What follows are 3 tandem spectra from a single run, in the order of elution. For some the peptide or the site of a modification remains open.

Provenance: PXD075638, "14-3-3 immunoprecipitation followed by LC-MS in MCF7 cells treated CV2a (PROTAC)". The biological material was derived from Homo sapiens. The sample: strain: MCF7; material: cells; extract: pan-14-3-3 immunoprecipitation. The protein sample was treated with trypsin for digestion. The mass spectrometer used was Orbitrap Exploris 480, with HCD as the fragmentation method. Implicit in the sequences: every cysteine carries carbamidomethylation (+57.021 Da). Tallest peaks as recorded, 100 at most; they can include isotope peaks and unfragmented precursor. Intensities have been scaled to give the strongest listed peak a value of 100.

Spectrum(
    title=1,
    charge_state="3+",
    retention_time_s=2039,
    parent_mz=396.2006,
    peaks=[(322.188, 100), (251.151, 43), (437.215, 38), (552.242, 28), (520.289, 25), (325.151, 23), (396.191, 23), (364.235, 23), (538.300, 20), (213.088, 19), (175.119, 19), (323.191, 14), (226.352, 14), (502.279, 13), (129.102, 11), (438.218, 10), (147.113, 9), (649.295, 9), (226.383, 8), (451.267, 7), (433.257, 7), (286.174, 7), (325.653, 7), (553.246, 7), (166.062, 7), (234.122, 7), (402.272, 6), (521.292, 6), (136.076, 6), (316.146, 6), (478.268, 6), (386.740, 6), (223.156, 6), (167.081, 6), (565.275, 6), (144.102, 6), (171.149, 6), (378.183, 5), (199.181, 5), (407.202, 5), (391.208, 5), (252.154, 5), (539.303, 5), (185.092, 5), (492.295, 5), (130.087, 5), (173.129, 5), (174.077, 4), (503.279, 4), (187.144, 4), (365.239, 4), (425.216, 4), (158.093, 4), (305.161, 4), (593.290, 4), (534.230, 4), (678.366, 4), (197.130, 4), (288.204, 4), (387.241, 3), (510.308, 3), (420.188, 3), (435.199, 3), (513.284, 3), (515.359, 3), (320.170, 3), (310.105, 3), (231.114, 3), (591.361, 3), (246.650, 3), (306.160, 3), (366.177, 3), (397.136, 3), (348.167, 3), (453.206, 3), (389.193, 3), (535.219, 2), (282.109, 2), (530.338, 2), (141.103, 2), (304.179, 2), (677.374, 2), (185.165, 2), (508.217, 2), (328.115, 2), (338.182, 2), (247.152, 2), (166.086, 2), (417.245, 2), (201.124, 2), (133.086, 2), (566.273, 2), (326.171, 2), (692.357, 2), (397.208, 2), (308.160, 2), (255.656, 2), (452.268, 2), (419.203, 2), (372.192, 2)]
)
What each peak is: 158.093 (y1-NH3) | 167.081 (SP-H2O internal) | 173.129 (LS-CO internal) | 175.119 (y1) | 185.092 (SP internal) | 201.124 (LS internal) | 213.088 (PD internal) | 223.156 (a2) | 251.151 (b2) | 252.154 (b2 M+1) | 304.179 (y2-H2O) | 305.161 (y2-NH3) | 316.146 (y5-H2O^2) | 320.170 (HLS-H2O internal) | 322.188 (y2) | 323.191 (y2 M+1) | 325.151 (y5^2) | 325.653 (y5^2 M+1) | 328.115 (PDN(deam) internal) | 338.182 (HLS internal) | 364.235 (b3) | 365.239 (b3 M+1) | 419.203 (y3-H2O) | 420.188 (y3-NH3) | 425.216 (HLSS internal) | 433.257 (b4-H2O) | 437.215 (y3) | 438.218 (y3 M+1) | 451.267 (b4) | 452.268 (b4 M+1) | 510.308 (a5) | 520.289 (b5-H2O) | 521.292 (b5-H2O M+1) | 534.230 (y4-H2O) | 535.219 (y4-NH3) | 538.300 (b5) | 539.303 (b5 M+1) | 552.242 (y4) | 553.246 (y4 M+1) | 649.295 (y5)
Sequences that fit:
  LHLSSPDN(deam)FR: 99%
PTMs: deamidation on N8 | Chemical formula: C52H79N15O17 | Matched intensity: 64%

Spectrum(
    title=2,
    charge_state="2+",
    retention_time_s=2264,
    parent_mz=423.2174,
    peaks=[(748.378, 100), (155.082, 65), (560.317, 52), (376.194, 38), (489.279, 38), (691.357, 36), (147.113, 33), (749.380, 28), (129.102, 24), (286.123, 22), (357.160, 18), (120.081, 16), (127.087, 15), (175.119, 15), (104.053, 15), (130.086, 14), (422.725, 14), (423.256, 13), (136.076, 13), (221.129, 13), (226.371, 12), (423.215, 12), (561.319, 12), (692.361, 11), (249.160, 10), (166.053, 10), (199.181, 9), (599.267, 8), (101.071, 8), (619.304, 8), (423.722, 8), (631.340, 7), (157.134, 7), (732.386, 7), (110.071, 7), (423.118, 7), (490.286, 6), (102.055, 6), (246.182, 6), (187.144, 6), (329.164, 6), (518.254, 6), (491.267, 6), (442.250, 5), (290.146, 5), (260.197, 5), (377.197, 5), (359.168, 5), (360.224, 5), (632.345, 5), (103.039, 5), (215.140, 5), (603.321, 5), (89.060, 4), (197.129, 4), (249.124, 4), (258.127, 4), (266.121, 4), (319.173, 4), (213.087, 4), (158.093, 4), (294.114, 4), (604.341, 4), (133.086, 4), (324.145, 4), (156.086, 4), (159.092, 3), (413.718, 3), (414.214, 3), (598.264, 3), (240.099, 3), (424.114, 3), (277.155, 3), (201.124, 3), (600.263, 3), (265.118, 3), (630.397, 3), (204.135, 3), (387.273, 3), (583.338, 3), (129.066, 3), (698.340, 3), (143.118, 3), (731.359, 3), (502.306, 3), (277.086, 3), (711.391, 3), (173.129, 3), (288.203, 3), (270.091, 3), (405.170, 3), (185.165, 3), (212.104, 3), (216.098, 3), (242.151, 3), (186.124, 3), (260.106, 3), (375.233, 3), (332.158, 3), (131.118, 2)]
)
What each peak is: 104.053 (immonium M) | 127.087 (a2) | 155.082 (b2) | 156.086 (b2 M+1) | 158.093 (y1-NH3) | 175.119 (y1) | 242.151 (ALG internal) | 258.127 (a3) | 260.106 (GMA internal) | 286.123 (b3) | 319.173 (y3) | 329.164 (a4) | 357.160 (b4) | 359.168 (y4-NH3) | 376.194 (y4) | 377.197 (y4 M+1) | 414.214 (parent-H2O^2) | 489.279 (y5) | 490.286 (y5 M+1) | 560.317 (y6) | 561.319 (y6 M+1) | 691.357 (y7) | 692.361 (y7 M+1) | 731.359 (y8-NH3) | 748.378 (y8) | 749.380 (y8 M+1)
Sequences that fit:
  PGMALGSGR: 99%
PTMs: none | Chemical formula: C34H60N12O11S | Matched intensity: 53%

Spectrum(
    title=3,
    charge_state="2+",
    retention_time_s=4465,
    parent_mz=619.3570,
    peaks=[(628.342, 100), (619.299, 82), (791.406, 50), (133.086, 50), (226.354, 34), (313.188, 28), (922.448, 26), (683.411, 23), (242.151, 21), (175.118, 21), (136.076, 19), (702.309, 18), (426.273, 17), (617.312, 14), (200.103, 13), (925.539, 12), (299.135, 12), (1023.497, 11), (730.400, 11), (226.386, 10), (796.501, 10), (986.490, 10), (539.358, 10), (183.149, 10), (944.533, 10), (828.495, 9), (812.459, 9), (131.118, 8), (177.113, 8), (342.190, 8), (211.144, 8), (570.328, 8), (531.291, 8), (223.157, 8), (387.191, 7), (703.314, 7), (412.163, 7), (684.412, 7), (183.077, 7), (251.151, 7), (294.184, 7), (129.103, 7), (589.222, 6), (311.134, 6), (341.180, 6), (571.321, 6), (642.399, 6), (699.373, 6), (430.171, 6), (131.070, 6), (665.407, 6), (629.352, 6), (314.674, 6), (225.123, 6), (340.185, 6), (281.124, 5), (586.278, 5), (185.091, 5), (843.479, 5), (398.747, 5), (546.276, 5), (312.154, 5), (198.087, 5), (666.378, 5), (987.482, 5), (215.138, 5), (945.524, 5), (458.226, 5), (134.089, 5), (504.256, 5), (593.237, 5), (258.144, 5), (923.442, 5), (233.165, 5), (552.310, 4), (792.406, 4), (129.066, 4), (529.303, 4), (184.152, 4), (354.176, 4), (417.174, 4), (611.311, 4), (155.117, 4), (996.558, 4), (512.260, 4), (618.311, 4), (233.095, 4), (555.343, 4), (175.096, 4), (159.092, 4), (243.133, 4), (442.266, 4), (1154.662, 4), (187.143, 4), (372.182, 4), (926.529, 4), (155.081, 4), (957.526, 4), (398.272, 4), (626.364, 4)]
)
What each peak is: 175.118 (y1) | 258.144 (b2) | 314.674 (b5^2) | 341.180 (b6-H2O^2) | 387.191 (b3) | 611.311 (b5-NH3) | 628.342 (b5) | 699.373 (b6) | 812.459 (b7) | 925.539 (b8)
Sequences that fit:
  EKELQALLHR selected as M+1: 55%
  KEELQALLHR selected as M+1: 35%
These differ by one swap of neighbours.